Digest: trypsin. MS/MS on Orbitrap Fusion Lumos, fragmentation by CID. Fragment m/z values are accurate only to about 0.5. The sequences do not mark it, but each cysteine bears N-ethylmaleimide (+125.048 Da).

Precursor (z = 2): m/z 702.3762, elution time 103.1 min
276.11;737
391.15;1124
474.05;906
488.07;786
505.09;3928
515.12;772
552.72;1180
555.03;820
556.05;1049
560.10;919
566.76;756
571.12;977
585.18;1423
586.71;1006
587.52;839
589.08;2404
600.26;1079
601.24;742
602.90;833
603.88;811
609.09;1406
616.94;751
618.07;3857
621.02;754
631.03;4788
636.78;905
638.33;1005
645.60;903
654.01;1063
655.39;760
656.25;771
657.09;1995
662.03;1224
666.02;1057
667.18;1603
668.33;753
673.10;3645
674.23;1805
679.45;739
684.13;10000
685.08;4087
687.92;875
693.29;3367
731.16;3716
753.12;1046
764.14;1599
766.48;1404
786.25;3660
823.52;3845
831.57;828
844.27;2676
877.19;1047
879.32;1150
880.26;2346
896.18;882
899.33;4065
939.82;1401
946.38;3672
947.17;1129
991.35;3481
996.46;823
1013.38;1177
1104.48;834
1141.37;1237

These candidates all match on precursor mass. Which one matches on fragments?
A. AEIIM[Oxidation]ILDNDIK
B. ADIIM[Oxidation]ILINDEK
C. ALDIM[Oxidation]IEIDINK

B, that is, ADIIM[Oxidation]ILINDEK. Matching b and y ions: 2 for A, 16 for B and 8 for C.

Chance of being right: 99%
Fragment assignments: y2 at 276.11; y3 at 391.15; y4-NH3 at 488.07; y4 at 505.09; y9++ at 552.72; b5 at 560.10; y5 at 618.07; b6-NH3 at 656.25; b6 at 673.10; b6 13C at 674.23; p-H2O++ at 693.29; y6 at 731.16; b7 at 786.25; y7 at 844.27; b8 at 899.33; y8 at 991.35; b9-NH3 at 996.46; b9 at 1013.38; y9 at 1104.48